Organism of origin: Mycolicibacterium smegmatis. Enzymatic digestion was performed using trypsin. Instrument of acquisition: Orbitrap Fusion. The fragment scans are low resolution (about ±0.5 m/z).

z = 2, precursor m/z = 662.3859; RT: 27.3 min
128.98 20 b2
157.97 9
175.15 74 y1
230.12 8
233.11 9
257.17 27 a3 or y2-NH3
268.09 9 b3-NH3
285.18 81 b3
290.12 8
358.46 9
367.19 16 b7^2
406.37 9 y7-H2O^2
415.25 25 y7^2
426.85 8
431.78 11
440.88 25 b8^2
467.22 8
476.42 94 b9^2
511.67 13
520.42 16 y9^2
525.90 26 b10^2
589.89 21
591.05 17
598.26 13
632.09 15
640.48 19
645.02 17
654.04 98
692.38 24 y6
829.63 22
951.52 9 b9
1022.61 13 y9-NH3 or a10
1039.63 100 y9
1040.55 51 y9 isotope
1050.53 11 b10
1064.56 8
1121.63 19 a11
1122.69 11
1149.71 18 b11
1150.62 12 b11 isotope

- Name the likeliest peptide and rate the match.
  AGRPIHTFAVVR
ID confidence: secure, 99%

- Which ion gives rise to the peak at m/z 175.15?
  Assignment for m/z 175.15: y1, i.e. the last residue (R), charge 1+.